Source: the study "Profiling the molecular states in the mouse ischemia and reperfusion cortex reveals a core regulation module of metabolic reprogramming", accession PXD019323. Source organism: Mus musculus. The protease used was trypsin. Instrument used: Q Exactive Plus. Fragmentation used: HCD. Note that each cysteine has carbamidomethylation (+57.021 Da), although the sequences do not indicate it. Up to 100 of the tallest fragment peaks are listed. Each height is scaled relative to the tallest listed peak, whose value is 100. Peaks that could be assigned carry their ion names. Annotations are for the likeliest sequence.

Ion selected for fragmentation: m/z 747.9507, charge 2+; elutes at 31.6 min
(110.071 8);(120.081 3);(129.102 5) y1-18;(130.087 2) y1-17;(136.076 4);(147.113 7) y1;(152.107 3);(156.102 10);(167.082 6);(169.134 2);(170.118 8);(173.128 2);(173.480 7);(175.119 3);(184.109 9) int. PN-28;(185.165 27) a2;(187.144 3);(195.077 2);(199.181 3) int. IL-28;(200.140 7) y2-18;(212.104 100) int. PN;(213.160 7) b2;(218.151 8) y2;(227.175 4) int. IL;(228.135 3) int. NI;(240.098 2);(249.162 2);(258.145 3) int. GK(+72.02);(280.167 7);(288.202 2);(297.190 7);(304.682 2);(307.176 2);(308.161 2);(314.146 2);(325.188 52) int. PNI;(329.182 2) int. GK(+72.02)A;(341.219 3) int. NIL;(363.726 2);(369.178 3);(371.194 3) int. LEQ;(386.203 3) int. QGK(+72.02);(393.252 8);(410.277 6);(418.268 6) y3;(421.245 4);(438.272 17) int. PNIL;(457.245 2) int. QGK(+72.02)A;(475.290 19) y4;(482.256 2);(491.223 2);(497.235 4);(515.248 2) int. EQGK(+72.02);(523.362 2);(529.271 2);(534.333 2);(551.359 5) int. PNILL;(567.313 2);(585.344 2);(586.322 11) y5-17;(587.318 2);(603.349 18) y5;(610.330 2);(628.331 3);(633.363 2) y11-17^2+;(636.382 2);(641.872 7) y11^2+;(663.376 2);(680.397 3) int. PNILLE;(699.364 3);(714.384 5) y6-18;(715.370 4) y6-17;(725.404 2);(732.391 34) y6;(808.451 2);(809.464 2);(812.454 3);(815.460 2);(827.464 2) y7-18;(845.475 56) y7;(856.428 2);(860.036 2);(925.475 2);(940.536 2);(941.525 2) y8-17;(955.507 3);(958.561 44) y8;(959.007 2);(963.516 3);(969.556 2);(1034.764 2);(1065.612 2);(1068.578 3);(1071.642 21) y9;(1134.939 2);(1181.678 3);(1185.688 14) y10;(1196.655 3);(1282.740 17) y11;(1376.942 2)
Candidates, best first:
1. IVPNILLEQGK(+72.02)AK, 0.90
Modified residues: lactylation on K11
Theoretical neutral mass: 1493.8817 Da
Protein match: Citrate synthase, mitochondrial (Cs, Q9CZU6)
Species: Mus musculus
Neutral mass: 1493.887 Da
Order not fixed by the main ion series: I1-V2